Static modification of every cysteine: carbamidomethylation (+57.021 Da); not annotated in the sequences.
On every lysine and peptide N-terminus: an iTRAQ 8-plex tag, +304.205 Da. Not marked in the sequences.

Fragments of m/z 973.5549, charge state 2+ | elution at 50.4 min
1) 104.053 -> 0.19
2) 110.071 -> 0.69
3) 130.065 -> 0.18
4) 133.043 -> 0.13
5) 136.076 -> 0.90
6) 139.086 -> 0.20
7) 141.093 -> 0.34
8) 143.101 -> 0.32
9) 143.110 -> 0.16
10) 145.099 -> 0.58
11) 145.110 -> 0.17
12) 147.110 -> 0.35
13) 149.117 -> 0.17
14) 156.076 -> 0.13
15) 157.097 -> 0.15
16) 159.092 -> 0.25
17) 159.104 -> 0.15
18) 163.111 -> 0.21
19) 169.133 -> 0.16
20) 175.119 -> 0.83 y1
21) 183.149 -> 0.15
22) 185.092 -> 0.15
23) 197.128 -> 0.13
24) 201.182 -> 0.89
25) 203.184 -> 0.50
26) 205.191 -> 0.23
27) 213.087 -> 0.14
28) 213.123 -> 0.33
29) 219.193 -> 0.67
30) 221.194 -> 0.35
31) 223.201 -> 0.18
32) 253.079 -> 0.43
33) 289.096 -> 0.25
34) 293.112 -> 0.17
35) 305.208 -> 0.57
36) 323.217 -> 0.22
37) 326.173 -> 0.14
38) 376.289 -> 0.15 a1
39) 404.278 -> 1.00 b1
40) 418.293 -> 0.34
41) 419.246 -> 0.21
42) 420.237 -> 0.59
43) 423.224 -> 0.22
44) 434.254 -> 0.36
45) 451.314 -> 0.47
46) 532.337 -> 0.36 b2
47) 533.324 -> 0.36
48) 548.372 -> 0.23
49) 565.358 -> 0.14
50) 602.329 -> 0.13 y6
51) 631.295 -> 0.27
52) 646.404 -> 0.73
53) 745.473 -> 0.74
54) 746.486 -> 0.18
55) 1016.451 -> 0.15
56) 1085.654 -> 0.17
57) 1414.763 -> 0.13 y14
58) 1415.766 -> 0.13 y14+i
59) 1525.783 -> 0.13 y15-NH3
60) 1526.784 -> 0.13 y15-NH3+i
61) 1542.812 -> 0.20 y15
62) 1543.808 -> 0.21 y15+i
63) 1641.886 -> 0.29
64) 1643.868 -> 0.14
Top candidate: VQAEEGTLVILAAGDR [strong]
Calculated mass: 1945.0787 Da; Intensity explained: 17%; Source protein: Putative oxidoreductase GLYR1-like protein (C7M84_019180, A0A423SFH2); Residues: 334-349; Precursor neutral mass: 1945.095 Da; Order not fixed by the main ion series: A3-I10, L11-D15

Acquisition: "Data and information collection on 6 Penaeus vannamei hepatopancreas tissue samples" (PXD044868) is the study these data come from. The sample analysed here came from Penaeus vannamei. Sample conditions: material: hepatopancreas; treatment: white spot syndrome virus infection; time: 12 h post infection. The protein sample was treated with trypsin for digestion. These spectra were measured on Q Exactive HF.